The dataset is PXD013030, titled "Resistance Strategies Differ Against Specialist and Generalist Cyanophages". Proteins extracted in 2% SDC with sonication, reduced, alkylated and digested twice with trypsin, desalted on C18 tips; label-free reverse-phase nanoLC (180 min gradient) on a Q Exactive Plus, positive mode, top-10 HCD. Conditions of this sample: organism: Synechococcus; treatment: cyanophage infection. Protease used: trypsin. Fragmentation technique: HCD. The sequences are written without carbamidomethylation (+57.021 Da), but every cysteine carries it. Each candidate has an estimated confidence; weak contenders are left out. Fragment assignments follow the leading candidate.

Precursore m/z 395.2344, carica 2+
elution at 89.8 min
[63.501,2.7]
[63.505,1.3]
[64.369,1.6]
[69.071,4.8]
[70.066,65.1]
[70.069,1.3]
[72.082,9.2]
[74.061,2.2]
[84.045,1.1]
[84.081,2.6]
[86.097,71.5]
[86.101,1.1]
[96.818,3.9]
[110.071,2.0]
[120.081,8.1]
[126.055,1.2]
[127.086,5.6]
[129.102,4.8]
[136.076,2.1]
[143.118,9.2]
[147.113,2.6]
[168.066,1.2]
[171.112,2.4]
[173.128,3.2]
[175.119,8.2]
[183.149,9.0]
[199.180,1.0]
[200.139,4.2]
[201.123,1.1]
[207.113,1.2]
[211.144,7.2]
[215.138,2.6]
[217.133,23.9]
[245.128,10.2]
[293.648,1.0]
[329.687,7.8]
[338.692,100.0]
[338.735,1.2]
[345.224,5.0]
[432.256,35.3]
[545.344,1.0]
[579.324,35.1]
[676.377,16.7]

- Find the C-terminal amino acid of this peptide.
  Arginine [R].

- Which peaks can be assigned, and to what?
  Imm-P = 70.07, Imm-V = 72.08, Imm-L/I = 86.10, Imm-F = 120.08, internal AV-CO = 143.12, internal AV = 171.11, y1 = 175.12, a2 = 183.15, b2 = 211.14, internal PF-CO = 217.13, internal PF = 245.13, y6-H2O 2+ = 329.69, y6 2+ = 338.69, y3 = 345.22, y4 = 432.26, y5 = 579.32, y6 = 676.38

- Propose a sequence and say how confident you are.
  IPFSAVR
Match confidence: 99%